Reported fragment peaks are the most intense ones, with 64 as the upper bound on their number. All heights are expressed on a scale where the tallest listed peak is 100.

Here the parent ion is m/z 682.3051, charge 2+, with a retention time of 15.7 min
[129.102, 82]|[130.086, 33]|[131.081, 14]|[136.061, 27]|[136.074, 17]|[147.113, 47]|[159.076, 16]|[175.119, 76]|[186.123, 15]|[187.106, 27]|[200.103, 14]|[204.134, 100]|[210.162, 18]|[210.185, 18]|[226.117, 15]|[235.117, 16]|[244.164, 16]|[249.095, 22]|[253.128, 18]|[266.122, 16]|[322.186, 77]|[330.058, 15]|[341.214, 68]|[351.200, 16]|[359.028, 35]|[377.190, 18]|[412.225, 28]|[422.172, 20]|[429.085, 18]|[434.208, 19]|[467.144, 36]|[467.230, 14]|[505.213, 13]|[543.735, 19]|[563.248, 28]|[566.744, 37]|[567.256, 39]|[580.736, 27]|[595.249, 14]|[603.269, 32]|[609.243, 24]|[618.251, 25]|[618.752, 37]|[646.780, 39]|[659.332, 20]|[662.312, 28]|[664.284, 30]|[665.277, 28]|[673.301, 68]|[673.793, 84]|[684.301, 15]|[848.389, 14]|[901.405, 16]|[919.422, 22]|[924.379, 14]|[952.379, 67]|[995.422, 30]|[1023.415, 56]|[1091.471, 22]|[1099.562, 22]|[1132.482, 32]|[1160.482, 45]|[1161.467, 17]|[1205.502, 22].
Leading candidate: ASNGDAWVEAHGK with a sodium ion in place of a proton (+21.982 Da) (unlocalised) [fairly confident]
Source protein: Stress-70 protein, mitochondrial (HSPA9, P38646); Location: 147-159; Taxon: Homo sapiens; Precursor neutral mass: 1362.596 Da
Peak labels: y1 (147.113), y2 (204.134), y4 (412.225), y5 (563.248), y6 (662.312), y7 (848.389), y8 (919.422), y10 (1091.471), y11 (1205.502), y11²⁺ (603.269), y12²⁺ (646.780), b2 (159.076), b9 (952.379), b10 (1023.415), b11 (1160.482), b11²⁺ (580.736), b12²⁺ (609.243), y1-H2O (129.102), y1-NH3 (130.086), y2-H2O (186.123), y2-NH3 (187.106), y8-H2O (901.405), a2 (131.081), a9 (924.379), precursor-H2O²⁺ (673.301), precursor-NH3²⁺ (673.793), int AHG (266.122)

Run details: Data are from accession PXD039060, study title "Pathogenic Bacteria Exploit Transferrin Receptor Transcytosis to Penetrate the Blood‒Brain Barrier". Sample source (organism): Homo sapiens. Experimental condition: strain: HBMEC (human brain microvascular endothelial cells). Digestion protease: trypsin. Spectra from Q Exactive HF, fragmentation method HCD.